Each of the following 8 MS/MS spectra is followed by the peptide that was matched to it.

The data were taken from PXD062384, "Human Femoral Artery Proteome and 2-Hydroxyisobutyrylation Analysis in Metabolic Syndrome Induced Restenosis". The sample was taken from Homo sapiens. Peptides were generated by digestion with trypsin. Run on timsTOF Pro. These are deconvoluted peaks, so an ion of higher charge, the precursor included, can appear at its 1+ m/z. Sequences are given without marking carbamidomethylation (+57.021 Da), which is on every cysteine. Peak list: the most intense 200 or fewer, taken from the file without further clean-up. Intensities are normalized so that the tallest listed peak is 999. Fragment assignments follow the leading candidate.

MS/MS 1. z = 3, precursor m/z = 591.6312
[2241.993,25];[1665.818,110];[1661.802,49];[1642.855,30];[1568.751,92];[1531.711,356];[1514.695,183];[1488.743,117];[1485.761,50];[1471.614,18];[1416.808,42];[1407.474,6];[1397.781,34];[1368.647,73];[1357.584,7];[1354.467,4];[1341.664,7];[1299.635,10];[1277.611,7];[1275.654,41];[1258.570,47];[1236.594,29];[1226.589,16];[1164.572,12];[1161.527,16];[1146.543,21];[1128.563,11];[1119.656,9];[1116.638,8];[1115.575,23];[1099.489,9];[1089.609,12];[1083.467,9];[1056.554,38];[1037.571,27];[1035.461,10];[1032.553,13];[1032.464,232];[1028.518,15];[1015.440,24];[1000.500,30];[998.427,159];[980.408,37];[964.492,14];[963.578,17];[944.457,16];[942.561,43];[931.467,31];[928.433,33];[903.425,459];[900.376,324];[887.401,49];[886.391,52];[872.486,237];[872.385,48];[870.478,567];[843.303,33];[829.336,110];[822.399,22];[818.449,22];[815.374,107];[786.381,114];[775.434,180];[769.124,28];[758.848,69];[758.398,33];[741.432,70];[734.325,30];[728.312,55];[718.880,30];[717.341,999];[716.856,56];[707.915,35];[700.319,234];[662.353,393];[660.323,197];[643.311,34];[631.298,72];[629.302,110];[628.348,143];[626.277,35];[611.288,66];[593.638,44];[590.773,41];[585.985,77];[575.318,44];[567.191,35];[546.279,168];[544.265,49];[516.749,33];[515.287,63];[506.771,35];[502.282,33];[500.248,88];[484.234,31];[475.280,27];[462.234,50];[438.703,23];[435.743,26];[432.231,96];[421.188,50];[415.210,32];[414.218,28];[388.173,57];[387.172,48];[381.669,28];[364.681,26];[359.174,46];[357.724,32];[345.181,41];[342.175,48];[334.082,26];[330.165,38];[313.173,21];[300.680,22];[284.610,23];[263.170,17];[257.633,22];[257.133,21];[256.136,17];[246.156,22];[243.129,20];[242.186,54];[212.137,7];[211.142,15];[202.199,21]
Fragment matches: b2 at 242.186; y2 at 246.156; y6++ at 359.174; int PGTM at 387.172; y3-NH3 at 415.210; y3 at 432.231; b8++ at 435.743; y4 at 546.279; b6 at 628.348; y5 at 660.323; y6-NH3 at 700.319; y6 at 717.341; b7 at 741.432; b8 at 870.478; y7-NH3 at 886.391; y7-NH3 13C at 887.401; y7 at 903.425; y8-NH3 at 1015.440; y8 at 1032.464; b9 at 1056.554; y10-H2O at 1258.570; b12 at 1341.664; y13-NH3 at 1514.695; y13 at 1531.711
Best candidate: LKPGTMIEWGNNWAR, probability 0.90
Monoisotopic mass: 1771.8828 Da
Order taken from the database: L1-K2, P3-M6, A14-R15

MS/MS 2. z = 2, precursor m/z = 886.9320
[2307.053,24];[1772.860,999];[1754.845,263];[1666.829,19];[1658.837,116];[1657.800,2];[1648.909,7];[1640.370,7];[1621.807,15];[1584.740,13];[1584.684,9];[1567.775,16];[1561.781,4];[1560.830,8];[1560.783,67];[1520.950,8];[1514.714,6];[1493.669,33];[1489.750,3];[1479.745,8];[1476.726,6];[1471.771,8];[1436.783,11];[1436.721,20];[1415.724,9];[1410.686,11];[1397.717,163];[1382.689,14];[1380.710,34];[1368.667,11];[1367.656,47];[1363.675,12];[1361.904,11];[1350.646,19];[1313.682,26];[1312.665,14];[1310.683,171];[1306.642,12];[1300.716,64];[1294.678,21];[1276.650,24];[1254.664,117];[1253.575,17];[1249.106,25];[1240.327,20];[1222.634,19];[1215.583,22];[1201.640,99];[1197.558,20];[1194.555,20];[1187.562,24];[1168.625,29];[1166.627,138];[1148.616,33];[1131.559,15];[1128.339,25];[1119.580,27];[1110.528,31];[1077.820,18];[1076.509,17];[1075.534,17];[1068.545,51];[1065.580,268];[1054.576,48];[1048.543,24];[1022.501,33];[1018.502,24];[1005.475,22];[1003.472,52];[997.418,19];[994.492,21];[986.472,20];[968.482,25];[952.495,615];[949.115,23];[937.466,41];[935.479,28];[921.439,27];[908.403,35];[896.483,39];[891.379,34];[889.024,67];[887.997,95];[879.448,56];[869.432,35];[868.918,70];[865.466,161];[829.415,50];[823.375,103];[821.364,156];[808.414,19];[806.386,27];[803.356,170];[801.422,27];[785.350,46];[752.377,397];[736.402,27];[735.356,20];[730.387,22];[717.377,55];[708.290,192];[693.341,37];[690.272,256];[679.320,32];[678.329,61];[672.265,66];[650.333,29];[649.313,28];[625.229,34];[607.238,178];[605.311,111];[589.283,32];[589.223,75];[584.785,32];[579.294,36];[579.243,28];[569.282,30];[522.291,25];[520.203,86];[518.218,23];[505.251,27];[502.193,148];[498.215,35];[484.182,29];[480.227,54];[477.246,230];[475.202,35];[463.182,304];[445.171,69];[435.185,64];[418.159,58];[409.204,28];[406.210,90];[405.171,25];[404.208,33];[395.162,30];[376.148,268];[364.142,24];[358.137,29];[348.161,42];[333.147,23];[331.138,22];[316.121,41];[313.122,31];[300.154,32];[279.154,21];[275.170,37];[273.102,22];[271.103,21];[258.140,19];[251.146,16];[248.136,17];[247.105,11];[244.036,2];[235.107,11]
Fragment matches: y2 at 275.170; a3 at 348.161; b3-H2O at 358.137; b3 at 376.148; y3 at 406.210; b4-H2O at 445.171; b4 at 463.182; y4 at 477.246; b5-H2O at 502.193; b5 at 520.203; a6 at 579.243; b6-H2O at 589.223; y5 at 605.311; b6 at 607.238; b7-H2O at 690.272; b7 at 708.290; y6-NH3 at 735.356; y6 at 752.377; b8-H2O at 803.356; b8 at 821.364; y15++ at 829.415; y7 at 865.466; b9 at 908.403; y8-NH3 at 935.479; y8 at 952.495; b10-H2O at 1003.472; y9-NH3 at 1048.543; y9 at 1065.580; y10-H2O at 1148.616; y10 at 1166.627; y12 at 1310.683; b13-NH3 at 1350.646; b13 at 1367.656; b13 13C at 1368.667; y13-NH3 at 1380.710; y13 at 1397.717; y14 at 1560.783; y14 13C at 1561.781; y15 at 1657.800; p at 1772.860
Best candidate: DPYSGSTISLFQAMQK, probability 0.99
Monoisotopic mass: 1771.8451 Da
Order taken from the database: Q15-K16

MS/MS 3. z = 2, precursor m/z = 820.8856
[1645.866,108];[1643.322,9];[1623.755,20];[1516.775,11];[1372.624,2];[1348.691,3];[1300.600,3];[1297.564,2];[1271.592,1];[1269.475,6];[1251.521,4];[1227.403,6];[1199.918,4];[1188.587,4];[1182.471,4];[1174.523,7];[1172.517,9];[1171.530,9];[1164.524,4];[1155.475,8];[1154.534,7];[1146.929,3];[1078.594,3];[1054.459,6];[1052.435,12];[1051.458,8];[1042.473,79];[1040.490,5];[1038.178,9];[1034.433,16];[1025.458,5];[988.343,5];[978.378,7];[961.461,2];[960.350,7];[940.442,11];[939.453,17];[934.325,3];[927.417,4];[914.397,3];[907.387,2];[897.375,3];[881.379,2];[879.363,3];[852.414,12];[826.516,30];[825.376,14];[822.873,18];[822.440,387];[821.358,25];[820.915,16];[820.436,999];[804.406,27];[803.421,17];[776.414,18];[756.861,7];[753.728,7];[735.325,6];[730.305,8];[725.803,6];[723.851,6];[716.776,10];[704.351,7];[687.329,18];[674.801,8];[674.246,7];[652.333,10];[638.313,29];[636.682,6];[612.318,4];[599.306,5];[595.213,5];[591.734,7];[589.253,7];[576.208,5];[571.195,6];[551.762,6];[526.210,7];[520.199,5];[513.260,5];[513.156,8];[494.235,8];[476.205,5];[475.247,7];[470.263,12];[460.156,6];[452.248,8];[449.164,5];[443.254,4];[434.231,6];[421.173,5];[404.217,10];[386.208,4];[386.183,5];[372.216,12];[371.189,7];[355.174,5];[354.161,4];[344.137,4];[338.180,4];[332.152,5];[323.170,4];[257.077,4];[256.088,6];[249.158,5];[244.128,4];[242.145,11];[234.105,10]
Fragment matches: b2 at 242.145; y2-NH3 at 244.128; b3-NH3 at 354.161; b3 at 371.189; b4-H2O at 452.248; b4 at 470.263; b5 at 599.306; y6 at 687.329; y13++ at 756.861; y8-H2O at 927.417; y9-NH3 at 1025.458; y9 at 1042.473; y10 at 1171.530
Best candidate: QLEVEPEEPEAENK, probability 0.90
Monoisotopic mass: 1639.7577 Da
Order taken from the database: P6-E8, P9-K14

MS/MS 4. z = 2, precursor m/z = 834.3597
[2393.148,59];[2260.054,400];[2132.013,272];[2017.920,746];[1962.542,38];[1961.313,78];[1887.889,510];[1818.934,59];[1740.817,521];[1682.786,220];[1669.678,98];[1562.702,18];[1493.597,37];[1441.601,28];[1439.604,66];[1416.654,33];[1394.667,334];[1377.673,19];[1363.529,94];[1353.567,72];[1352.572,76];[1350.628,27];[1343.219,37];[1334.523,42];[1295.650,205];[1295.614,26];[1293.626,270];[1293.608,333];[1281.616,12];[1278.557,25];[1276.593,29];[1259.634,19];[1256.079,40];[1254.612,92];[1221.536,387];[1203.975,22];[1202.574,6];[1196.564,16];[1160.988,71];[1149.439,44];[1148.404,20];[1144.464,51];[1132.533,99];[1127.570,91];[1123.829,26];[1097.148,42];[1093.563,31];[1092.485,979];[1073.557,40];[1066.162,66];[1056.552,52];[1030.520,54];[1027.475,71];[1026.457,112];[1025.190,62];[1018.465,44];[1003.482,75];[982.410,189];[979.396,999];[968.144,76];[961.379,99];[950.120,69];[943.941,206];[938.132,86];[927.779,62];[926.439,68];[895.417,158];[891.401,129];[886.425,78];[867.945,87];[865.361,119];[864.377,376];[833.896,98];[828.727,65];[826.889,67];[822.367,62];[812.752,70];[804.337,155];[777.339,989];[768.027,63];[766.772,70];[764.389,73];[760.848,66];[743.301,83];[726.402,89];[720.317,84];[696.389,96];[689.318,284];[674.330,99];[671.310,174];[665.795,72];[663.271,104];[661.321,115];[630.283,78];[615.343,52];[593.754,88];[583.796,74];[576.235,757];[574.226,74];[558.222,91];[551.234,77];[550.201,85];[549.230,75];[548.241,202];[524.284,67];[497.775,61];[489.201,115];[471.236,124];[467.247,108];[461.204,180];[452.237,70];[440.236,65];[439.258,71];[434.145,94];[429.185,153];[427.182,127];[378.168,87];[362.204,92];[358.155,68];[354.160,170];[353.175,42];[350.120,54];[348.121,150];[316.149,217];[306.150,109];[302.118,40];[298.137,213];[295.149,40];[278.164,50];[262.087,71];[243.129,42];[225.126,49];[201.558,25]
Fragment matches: b3-H2O at 298.137; b3 at 316.149; int SME at 348.121; b4-H2O at 429.185; int ISME at 461.204; int MEID at 489.201; a5 at 548.241; y4 at 551.234; b5-H2O at 558.222; b5 at 576.235; a6 at 661.321; y5-NH3 at 663.271; b6-H2O at 671.310; b6 at 689.318; y12++ at 720.317; y6 at 777.339; b7 at 804.337; y7 at 864.377; y8-H2O at 961.379; y8 at 979.396; y9 at 1092.485; y10 at 1221.536; y11 at 1352.572; y11 13C at 1353.567; y12 at 1439.604; b13 at 1493.597
Best candidate: DISMEIDSPENMMR, probability 0.99
Monoisotopic mass: 1666.7001 Da
Order taken from the database: D1-I2, P9-E10, N11-M13

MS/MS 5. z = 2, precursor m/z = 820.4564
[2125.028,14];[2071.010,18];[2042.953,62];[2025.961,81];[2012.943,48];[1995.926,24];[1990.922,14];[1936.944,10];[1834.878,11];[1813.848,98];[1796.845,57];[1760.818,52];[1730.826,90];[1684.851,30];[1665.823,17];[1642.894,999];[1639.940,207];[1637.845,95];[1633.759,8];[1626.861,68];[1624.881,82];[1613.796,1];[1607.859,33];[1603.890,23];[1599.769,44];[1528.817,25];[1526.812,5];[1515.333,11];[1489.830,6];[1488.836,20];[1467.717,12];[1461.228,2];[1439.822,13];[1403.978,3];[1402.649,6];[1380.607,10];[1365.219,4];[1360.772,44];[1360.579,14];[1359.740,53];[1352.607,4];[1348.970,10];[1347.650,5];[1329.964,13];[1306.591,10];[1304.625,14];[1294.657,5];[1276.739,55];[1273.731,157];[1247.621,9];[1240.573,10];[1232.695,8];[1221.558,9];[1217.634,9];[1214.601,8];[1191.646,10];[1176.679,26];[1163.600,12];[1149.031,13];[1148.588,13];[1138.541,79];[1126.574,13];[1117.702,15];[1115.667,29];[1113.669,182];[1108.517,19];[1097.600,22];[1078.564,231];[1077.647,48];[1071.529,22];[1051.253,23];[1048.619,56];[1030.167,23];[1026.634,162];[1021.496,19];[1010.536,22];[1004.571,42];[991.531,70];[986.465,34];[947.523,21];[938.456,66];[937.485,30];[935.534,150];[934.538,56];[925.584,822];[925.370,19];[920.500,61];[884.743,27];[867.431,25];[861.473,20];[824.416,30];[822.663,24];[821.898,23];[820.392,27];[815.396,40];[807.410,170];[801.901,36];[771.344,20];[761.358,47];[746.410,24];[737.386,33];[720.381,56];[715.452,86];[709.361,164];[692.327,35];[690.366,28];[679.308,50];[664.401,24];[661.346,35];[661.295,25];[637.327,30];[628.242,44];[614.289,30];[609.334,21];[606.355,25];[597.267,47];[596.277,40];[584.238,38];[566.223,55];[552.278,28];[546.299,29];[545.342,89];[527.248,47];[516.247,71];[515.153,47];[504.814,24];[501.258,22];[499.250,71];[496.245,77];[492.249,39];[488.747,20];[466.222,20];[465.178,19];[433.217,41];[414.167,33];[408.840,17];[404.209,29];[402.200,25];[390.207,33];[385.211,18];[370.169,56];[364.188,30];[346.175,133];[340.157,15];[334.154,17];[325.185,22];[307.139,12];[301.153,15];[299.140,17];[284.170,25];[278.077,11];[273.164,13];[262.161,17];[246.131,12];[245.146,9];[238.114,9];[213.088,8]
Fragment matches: b3-H2O at 346.175; b3 at 364.188; int SYY at 414.167; y10-H2O++ at 504.814; b4 at 527.248; y5 at 545.342; b5-H2O at 596.277; b5 at 614.289; y7 at 715.452; y9 at 925.584; y10 at 1026.634; y11 at 1113.669; y12 at 1276.739; y13 at 1439.822; y14 at 1526.812
Best candidate: ISYYSTPIAVGTVIR, probability 0.90
Monoisotopic mass: 1638.8981 Da
Order taken from the database: P7-I8, A9-V10, G11-R15

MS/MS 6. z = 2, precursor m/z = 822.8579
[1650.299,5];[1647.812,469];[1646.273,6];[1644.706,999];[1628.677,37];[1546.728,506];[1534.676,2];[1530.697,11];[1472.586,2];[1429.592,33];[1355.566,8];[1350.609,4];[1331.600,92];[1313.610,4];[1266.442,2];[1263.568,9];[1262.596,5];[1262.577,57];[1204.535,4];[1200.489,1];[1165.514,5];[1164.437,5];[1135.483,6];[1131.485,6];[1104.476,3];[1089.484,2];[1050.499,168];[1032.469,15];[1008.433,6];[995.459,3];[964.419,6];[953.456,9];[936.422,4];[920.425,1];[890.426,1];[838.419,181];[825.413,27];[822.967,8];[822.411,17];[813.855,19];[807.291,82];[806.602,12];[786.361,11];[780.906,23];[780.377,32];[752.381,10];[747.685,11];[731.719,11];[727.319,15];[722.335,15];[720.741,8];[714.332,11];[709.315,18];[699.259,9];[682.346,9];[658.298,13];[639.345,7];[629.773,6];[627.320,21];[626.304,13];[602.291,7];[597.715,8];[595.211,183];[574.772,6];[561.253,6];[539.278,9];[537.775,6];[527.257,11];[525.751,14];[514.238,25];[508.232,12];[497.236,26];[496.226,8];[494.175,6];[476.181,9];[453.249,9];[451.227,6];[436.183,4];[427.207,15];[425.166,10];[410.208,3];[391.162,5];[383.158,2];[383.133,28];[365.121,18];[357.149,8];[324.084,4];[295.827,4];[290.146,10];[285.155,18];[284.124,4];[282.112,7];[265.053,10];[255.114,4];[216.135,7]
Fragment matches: b5 at 476.181; y10-H2O++ at 525.751; b12++ at 595.211; b8 at 807.291; p-H2O++ at 813.855; y8 at 838.419; y9-NH3 at 936.422; y9 at 953.456; y10-H2O at 1050.499; y13 at 1429.592; y14 at 1530.697; p at 1644.706
Best candidate: GGTMETDDHMGGIPAR, probability 0.90
Monoisotopic mass: 1643.7032 Da
Order taken from the database: M4-E5, T6-D7, H9-G12, I13-R16

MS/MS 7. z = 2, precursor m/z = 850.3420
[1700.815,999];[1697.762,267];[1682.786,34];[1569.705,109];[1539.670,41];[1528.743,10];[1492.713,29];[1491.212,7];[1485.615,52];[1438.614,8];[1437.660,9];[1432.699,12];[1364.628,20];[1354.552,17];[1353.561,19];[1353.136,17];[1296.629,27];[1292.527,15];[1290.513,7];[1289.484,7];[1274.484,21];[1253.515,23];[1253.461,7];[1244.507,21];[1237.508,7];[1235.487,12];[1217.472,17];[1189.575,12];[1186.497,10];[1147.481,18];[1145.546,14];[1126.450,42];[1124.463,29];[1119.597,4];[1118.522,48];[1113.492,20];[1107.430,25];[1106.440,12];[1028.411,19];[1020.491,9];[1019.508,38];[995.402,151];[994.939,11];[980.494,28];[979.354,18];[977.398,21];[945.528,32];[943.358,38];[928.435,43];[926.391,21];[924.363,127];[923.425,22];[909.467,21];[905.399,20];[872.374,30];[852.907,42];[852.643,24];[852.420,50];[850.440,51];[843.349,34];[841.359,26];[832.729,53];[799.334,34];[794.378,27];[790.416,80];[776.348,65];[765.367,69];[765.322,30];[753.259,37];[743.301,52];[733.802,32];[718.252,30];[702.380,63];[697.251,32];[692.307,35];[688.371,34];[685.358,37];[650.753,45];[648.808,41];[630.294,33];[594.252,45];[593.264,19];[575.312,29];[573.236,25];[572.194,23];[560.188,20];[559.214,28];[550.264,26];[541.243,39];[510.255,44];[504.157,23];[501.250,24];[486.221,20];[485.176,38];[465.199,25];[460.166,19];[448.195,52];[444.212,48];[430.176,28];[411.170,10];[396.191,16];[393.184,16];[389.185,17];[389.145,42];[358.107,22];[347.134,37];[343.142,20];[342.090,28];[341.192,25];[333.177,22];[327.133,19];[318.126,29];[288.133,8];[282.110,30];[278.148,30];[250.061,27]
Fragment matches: y2 at 278.148; b3 at 347.134; y3 at 393.184; b4-H2O at 430.176; b4 at 448.195; b5-NH3 at 559.214; y5 at 593.264; y13-H2O++ at 733.802; y8 at 924.363; y9-H2O at 977.398; y9 at 995.402; y10-H2O at 1106.440; b10 at 1107.430; y10 at 1124.463; y11-NH3 at 1235.487; b12-H2O at 1289.484; y12 at 1353.561; y12 13C at 1354.552
Best candidate: SQMTQEASDEAEDMK, probability 0.90
Monoisotopic mass: 1698.6713 Da
Order taken from the database: S1-M3, S8-E10, A11-E12, M14-K15

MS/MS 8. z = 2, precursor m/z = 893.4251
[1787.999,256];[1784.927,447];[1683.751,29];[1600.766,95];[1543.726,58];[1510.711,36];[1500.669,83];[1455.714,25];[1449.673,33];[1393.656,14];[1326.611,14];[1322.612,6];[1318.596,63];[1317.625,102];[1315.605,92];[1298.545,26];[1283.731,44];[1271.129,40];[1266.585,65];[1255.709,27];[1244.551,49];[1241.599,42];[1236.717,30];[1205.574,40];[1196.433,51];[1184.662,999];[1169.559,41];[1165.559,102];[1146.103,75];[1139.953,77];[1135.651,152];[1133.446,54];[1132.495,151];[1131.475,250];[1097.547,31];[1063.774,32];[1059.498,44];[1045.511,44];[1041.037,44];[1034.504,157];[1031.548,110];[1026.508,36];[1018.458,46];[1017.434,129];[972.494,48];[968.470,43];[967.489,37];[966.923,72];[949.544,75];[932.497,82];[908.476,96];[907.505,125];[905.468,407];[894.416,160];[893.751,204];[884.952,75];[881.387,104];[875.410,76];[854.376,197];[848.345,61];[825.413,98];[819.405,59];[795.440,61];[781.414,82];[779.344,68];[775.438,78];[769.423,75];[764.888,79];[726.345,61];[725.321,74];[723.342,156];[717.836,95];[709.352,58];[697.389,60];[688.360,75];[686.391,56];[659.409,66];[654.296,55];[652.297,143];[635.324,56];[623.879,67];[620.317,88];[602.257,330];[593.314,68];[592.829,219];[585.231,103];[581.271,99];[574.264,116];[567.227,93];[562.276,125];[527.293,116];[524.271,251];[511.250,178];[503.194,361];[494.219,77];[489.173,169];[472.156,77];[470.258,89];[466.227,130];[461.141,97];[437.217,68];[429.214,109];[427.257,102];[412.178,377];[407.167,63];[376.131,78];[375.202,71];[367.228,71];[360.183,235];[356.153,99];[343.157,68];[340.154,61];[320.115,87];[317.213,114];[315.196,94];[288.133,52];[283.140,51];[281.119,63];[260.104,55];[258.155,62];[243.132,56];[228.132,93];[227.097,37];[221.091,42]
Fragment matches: y4 at 562.276; y9-H2O++ at 574.264; y5 at 709.352; y11-H2O++ at 717.836; b7 at 881.387; y7 at 905.468; y8 at 1034.504; b9-H2O at 1059.498; y9 at 1165.559; y10 at 1266.585
Best candidate: LYGWTMEPVFVCQR, probability 0.90
Monoisotopic mass: 1784.8378 Da
Order taken from the database: L1-W4, P8-V9, V11-R14